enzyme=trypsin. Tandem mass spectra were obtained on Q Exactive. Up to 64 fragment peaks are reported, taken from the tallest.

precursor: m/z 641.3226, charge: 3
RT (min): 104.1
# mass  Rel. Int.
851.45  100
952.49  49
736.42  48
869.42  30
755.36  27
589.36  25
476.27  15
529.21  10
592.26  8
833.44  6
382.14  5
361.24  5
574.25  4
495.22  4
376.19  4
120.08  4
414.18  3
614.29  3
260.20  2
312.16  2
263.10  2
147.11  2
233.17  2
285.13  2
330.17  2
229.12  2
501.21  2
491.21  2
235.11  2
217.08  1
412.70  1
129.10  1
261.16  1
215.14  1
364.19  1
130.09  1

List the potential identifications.
1) LN[+0.9840]EHFLNTTDFLDTIK (95%)

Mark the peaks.
120.08 (imm F); 129.10 (y1-H2O); 130.09 (y1-NH3); 147.11 (y1); 215.14 (internal TI); 217.08 (internal TD); 229.12 (b2); 233.17 (internal FL-CO); 235.11 (internal DF-CO); 260.20 (y2); 261.16 (internal FL); 263.10 (internal DF); 285.13 (internal HF); 330.17 (a3); 361.24 (y3); 376.19 (internal DFL); 382.14 (internal N[+0.9840]EH); 414.18 (internal EHF); 476.27 (y4); 491.21 (internal DFLD); 495.22 (b4); 529.21 (internal N[+0.9840]EHF); 589.36 (y5); 736.42 (y6); 833.44 (y7-H2O); 851.45 (y7); 869.42 (b7)

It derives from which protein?
Isocitrate dehydrogenase [NADP], mitochondrial (IDH2, P48735), residues 427 to 442.

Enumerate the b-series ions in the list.
b2, b4 and b7.

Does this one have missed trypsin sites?
Missed cleavages: none.

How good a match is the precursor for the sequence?
Theoretical m/z = 641.3229, thus error = -0.5 ppm.